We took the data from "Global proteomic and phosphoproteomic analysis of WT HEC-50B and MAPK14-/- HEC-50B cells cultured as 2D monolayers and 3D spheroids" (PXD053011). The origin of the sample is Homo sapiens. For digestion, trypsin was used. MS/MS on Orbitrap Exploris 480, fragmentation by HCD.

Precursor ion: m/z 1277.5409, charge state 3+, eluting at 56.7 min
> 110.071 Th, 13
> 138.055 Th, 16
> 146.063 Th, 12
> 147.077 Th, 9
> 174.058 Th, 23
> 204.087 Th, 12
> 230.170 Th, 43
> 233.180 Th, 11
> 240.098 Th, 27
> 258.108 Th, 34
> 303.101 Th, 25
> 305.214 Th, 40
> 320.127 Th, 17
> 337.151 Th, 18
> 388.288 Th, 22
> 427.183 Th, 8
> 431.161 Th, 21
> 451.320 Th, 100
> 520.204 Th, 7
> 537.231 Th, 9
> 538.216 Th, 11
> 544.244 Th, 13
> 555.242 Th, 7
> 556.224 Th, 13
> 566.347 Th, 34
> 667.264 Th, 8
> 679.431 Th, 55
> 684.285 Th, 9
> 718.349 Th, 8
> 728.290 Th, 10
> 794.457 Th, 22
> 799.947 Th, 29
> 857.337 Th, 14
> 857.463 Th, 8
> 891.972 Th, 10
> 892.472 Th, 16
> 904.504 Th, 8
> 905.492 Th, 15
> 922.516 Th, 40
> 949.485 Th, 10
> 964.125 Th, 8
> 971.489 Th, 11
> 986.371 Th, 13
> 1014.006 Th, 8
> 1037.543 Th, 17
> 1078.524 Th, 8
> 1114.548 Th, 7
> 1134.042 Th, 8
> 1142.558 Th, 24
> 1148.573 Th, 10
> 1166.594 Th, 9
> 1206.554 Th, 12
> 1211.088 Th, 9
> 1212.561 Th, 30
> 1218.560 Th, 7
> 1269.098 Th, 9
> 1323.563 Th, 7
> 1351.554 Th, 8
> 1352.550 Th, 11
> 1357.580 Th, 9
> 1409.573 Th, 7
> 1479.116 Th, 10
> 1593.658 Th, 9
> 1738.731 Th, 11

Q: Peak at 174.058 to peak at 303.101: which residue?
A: The interval measures 129.043 and matches glutamate (E), residue mass 129.043.

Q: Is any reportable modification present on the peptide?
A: Yes. To be listed: acetylation on the N-terminus, phosphorylation on S5, phosphorylation on S17, a TMTpro tag on K19 and a TMTpro tag on K26.

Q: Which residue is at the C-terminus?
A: Lysine, i.e. K.

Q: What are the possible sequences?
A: (ac)-MEQLS(ph)DEEIDHGAEEDS(ph)DK(tmtpro)EDQDLDK(tmtpro)
Confidence: confident

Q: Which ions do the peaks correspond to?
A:
- y1 +K(tmtpro), 451.320
- y2 +D, 566.347
- y3 +L, 679.431
- y4 +D, 794.457
- y5 +Q, 922.516
- y6 +D, 1037.543
- y7 +E, 1166.594
- y8^2 +K(tmtpro), 799.947
- y9^2 +D, 857.463
- b1 +(ac)-M, 174.058
- b2 +E, 303.101
- b3 +Q, 431.161
- b4 +L, 544.244
- y5-H2O, 904.504
- y5-NH3, 905.492
- y7-H2O, 1148.573
- y10-H3PO4^2, 891.972
- y11-H3PO4^2, 949.485
- y12-H3PO4^2, 1014.006
- y13-H3PO4^2, 1078.524
- y15-H3PO4^2, 1142.558
- y16-H3PO4^2, 1211.088
- b6-H3PO4, 728.290
- b7-H3PO4, 857.337
- b8-H3PO4, 986.371
- b11-H3PO4, 1351.554
- a1, 146.063
- int. EQ-H2O, 240.098
- int. EQ, 258.108
- Imm-H, 110.071
- whole tag, 305.214
- y10-H3PO4^2 13C, 892.472
- b11-H3PO4 13C, 1352.550

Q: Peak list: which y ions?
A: y1, y2, y3, y4, y5, y6, y7, y8 and y9.

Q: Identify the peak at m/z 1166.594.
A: For m/z 1166.594, the assignment is y7: the last 7 residues (EDQDLDK), charge 1+.

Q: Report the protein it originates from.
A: Ras-associated and pleckstrin homology domains-containing protein 1 (RAPH1, Q70E73), residues 1 to 26.